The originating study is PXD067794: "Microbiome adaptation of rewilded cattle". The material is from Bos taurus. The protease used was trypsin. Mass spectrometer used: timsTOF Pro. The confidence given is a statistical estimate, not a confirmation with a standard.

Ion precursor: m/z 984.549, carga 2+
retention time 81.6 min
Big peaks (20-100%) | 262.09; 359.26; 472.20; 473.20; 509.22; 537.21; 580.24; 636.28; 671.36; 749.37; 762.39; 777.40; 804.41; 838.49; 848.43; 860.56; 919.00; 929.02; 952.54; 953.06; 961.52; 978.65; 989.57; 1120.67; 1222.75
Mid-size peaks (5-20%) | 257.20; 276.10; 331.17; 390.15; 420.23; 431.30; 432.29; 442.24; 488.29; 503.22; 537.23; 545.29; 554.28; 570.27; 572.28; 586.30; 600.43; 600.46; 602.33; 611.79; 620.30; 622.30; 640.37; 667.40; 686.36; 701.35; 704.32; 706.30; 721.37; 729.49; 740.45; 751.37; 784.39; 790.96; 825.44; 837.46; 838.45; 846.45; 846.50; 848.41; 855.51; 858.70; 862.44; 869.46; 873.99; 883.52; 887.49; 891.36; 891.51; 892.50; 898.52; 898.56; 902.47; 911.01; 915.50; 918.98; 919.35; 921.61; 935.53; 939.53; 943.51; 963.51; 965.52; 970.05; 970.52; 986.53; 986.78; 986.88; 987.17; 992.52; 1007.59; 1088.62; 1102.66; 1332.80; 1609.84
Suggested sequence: GM[Oxidation]GGAFVLVLYDELKKVI
Probability correct: 0.99
Modifications: oxidation on M2 | Intensity explained: 33% | Cleavages seen: 11 of 17 | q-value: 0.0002 | From protein: ADP/ATP translocase 3 (SLC25A6, P32007) | Position in protein: 281-298 | Organism: Bos taurus | Precursor neutral mass: 1967.083 Da
Marked peaks:
359.26: y3
729.49: y6
1007.59: y8
1120.67: y9
1332.80: y11
262.09: b3
390.15: b5
537.21: b6
636.28: b7
749.37: b8
848.43: b9
961.52: b10
1609.84: b15
869.46: b16 2+
919.00: b17 2+
989.57: y8-H2O
1102.66: y9-H2O
873.99: y16-NH3 2+
572.28: b7-CH4SO
943.51: b10-H2O
509.22: a6